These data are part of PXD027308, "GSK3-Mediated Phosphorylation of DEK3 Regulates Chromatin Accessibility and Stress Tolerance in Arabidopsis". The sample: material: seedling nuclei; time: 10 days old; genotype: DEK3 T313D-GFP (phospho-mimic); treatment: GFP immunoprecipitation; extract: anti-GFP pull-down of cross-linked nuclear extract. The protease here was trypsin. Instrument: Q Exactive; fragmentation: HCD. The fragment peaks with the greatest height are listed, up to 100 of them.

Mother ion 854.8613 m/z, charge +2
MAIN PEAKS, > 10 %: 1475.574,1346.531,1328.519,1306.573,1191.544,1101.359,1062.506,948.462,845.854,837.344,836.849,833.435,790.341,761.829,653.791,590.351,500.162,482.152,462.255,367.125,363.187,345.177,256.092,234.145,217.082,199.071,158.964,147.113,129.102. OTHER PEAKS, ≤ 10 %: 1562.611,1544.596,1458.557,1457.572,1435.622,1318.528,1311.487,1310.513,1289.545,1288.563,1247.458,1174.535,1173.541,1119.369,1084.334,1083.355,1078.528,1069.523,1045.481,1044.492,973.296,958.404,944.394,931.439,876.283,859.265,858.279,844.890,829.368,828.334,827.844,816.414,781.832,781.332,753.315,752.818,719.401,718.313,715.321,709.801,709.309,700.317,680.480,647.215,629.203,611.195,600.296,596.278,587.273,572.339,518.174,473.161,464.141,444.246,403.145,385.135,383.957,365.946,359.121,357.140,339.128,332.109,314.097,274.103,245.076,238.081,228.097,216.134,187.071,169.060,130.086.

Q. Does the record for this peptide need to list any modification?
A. No reportable modification.

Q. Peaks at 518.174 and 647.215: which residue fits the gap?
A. The residue mass of glutamate (E) is 129.043, which matches the gap of 129.041.

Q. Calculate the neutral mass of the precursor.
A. Result 1707.708 Da; calc: (m/z − 1.00728) × 2.

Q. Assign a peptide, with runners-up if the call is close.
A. EGSEDENDNEKVESK, probability 0.99

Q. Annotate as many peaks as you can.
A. y1-H2O+ 129.102, y1-NH3+ 130.086, y1+ 147.113, b2-H2O+ 169.060, b2+ 187.071, internal-SE-H2O 199.071, y2-H2O+ 216.134, internal-SE 217.082, y2+ 234.145, internal-ED 245.076, b3-H2O+ 256.092, b3+ 274.103, internal-SED-H2O 314.097, internal-SED 332.109, y3-H2O+ 345.177, internal-DEN 359.121, y3+ 363.187, b4-H2O+ 385.135, b4+ 403.145, y4-H2O+ 444.246, y4+ 462.255, internal-ENDN 473.161, b5-H2O+ 500.162, b5+ 518.174, y5-H2O+ 572.339, y10-H2O++ 587.273, y5+ 590.351, y10++ 596.278, b6-H2O+ 629.203, b6+ 647.215, y11++ 653.791, y12-H2O++ 709.309, y12-NH3++ 709.801, y12++ 718.313, y13-H2O++ 752.818, y13-NH3++ 753.315, y13++ 761.829, y14-H2O++ 781.332, y14-NH3++ 781.832, y14++ 790.341, y7-NH3+ 816.414, y7+ 833.435, parent-H2O++ 845.854, b8-H2O+ 858.279, b8-NH3+ 859.265, b8+ 876.283, y8-NH3+ 931.439, y8+ 948.462, b9-NH3+ 973.296, y9-H2O+ 1044.492, y9-NH3+ 1045.481, y9+ 1062.506, b10-H2O+ 1101.359, b10+ 1119.369, y10-H2O+ 1173.541, y10-H2O+ 13C 1174.535, y10+ 1191.544, b11+ 1247.458, y11-H2O+ 1288.563, y11-NH3+ 1289.545, y11+ 1306.573, b12-H2O+ 1328.519, b12+ 1346.531, y12+ 1435.622, b13-H2O+ 1457.572, b13-NH3+ 1458.557, b13+ 1475.574, b14-H2O+ 1544.596, b14+ 1562.611